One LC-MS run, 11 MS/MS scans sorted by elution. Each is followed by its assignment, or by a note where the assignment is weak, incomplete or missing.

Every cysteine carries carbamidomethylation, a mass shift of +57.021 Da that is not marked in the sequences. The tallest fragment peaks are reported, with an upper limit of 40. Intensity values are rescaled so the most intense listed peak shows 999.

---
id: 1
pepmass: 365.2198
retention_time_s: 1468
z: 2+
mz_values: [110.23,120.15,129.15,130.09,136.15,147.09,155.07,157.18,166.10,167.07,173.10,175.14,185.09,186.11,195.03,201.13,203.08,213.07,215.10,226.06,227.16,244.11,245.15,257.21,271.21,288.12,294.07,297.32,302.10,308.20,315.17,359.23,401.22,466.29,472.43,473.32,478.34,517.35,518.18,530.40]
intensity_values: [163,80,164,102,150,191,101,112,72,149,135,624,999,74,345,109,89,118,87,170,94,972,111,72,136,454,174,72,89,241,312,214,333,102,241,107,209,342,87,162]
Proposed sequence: LVAMAPK (85%)
Ions assigned: 147.09 [y1]; 185.09 [a2]; 195.03 [b2-H2O]; 213.07 [b2]; 244.11 [y2]; 315.17 [y3]; 517.35 [y5]; 518.18 [y5 isotope]

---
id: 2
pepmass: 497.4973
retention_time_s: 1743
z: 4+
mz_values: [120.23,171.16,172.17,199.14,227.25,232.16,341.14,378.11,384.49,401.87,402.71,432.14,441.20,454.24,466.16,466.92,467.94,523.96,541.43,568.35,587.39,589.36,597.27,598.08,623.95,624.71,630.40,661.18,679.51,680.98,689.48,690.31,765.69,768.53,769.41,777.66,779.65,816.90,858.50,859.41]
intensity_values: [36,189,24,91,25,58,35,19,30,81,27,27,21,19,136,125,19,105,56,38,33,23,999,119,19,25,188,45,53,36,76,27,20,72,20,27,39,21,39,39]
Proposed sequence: no reliable match

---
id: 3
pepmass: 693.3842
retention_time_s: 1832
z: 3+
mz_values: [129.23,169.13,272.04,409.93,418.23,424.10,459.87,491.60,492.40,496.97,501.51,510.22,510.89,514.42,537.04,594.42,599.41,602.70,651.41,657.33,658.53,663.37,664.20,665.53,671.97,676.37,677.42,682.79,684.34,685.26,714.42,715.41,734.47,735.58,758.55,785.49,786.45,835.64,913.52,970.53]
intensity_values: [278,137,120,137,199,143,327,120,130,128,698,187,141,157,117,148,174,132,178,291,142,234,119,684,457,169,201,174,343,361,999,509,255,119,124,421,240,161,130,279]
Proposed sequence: none found

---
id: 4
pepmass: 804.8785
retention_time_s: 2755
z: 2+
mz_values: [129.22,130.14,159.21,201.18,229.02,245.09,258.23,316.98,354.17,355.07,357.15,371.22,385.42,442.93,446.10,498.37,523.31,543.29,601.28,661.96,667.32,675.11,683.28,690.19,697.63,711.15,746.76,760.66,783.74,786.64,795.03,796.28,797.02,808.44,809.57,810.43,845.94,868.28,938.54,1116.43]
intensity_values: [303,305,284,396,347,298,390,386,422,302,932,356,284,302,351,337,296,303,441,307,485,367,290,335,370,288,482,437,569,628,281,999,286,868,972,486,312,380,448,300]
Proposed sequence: unidentified

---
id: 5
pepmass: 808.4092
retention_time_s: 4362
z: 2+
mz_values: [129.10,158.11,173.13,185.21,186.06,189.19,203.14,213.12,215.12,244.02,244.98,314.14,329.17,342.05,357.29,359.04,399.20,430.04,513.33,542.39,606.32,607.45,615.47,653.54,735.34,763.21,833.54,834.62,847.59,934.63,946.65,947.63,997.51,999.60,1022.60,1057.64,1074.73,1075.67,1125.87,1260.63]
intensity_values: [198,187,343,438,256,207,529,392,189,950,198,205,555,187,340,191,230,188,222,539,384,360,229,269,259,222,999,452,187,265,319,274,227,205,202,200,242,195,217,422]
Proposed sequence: no confident match

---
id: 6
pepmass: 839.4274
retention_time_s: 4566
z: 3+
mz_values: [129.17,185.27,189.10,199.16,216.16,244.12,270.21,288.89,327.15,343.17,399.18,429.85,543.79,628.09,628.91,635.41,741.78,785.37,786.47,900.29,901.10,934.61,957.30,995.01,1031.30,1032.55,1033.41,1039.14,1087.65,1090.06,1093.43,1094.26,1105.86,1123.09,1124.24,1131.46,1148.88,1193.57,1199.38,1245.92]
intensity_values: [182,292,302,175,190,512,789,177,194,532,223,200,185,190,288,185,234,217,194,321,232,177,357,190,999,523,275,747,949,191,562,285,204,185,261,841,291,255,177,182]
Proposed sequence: unidentified

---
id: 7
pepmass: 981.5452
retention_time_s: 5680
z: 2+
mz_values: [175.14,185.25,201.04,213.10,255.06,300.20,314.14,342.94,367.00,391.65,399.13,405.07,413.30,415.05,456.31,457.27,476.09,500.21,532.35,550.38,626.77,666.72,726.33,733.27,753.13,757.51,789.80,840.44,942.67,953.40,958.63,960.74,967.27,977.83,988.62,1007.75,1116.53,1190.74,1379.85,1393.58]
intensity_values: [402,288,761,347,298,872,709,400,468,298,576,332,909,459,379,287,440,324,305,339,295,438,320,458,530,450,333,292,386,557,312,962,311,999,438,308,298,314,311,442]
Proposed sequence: SLVIVADGTVELTLSGPYK (55%)
Ions assigned: 201.04 [b2]; 300.20 [b3]; 413.30 [b4]; 1007.75 [y9]; 1379.85 [y13]

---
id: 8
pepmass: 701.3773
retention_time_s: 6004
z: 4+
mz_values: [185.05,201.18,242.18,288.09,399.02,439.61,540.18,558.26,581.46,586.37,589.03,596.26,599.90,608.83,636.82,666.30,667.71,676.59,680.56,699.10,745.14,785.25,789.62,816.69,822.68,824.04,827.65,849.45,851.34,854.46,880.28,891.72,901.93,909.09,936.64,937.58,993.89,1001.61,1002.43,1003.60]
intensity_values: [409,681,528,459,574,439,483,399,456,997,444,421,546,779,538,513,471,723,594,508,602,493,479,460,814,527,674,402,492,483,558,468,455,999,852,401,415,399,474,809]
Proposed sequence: unknown

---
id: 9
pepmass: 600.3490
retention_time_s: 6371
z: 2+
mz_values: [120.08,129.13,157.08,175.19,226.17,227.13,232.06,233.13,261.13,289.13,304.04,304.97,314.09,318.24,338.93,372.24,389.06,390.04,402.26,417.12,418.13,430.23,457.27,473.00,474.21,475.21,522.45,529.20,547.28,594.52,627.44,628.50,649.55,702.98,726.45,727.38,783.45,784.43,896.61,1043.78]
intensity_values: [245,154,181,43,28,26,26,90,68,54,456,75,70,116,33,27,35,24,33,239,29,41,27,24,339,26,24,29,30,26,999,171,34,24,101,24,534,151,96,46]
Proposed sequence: no reliable match

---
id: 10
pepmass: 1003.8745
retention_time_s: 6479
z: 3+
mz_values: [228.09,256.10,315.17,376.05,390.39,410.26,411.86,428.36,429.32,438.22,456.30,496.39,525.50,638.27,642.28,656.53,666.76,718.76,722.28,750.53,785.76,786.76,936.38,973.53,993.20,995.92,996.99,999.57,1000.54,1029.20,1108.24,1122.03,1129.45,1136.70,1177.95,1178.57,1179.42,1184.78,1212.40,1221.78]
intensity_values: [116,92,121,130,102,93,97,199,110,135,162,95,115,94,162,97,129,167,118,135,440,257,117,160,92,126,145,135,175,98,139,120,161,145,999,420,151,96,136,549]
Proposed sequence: GGILDLSPPGLPNPIRLDFFGDTLESIR (90%)
Ions assigned: 228.09 [b3]; 438.22 [b5-H2O]; 456.30 [b5]; 638.27 [b7-H2O]; 785.76 [y21+++]; 995.92 [y17++]; 1129.45 [y20++]; 1177.95 [y21++]; 1184.78 [y10]

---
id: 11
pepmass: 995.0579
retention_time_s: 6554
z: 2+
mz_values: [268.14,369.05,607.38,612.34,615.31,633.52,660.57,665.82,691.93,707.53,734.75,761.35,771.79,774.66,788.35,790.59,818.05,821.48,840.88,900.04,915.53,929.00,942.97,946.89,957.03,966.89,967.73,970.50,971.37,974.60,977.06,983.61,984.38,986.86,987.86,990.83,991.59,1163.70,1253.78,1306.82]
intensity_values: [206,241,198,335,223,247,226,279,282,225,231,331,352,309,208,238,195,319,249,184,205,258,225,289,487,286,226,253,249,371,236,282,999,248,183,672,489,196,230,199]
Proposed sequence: LATLNAVDFGDLLLLCLK (40%)
Ions assigned: 268.14 [b3-H2O]; 970.50 [y8-NH3]; 984.38 [b10-H2O]; 986.86 [parent-NH3++]; 1306.82 [y11]

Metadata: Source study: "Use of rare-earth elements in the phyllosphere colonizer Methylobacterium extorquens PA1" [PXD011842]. The sample was taken from Methylorubrum extorquens PA1. Experimental condition: strain: PA1; material: bacterial cells. Digestion: trypsin. MS2 spectra: HCD, acquired on Orbitrap Fusion. Expect fragment mass errors of up to 0.5 m/z.